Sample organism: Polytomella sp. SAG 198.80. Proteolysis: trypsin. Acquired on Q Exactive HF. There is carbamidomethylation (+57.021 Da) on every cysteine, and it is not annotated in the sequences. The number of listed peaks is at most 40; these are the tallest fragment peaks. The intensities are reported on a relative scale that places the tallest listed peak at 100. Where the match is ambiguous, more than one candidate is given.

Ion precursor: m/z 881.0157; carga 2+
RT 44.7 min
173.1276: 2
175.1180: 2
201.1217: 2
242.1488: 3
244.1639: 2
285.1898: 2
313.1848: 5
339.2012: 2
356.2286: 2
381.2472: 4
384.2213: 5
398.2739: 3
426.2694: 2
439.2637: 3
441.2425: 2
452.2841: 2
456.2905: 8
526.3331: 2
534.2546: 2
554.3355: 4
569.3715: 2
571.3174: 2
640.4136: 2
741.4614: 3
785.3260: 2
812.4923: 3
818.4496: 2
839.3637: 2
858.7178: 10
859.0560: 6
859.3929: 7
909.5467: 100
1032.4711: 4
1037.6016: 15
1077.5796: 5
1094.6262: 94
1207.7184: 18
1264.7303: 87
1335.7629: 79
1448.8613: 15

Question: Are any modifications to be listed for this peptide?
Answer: No modifications to list.

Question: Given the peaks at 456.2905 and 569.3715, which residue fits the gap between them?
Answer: It works out to 113.0810, which fits leucine or isoleucine (L/I) (residue mass 113.0841).

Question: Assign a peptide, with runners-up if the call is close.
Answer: LGAALAGLGQPATALPALR (99%)

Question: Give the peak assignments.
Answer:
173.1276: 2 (?)
175.1180: 2 (y1)
201.1217: 2 (?)
242.1488: 3 (b3)
244.1639: 2 (?)
285.1898: 2 (a4)
313.1848: 5 (b4)
339.2012: 2 (?)
356.2286: 2 (?)
381.2472: 4 (?)
384.2213: 5 (?)
398.2739: 3 (a5)
426.2694: 2 (b5)
439.2637: 3 (y4-NH3)
441.2425: 2 (?)
452.2841: 2 (?)
456.2905: 8 (y4)
526.3331: 2 (a7)
534.2546: 2 (?)
554.3355: 4 (b7)
569.3715: 2 (y5)
571.3174: 2 (?)
640.4136: 2 (y6)
741.4614: 3 (y7)
785.3260: 2 (?)
812.4923: 3 (y8)
818.4496: 2 (?)
839.3637: 2 (?)
858.7178: 10 (?)
859.0560: 6 (?)
859.3929: 7 (?)
909.5467: 100 (y9)
1032.4711: 4 (?)
1037.6016: 15 (y10)
1077.5796: 5 (y11-NH3)
1094.6262: 94 (y11)
1207.7184: 18 (y12)
1264.7303: 87 (y13)
1335.7629: 79 (y14)
1448.8613: 15 (y15)

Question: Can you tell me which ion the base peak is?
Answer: m/z 909.5467 is labelled y9, which refers to the last 9 residues (PATALPALR), charge 1+.

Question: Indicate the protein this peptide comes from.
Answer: MalT-like TPR region domain-containing protein (PPAR00522_LOCUS16851, A0A7S0YML5, Polytomella parva), residues 189 to 207.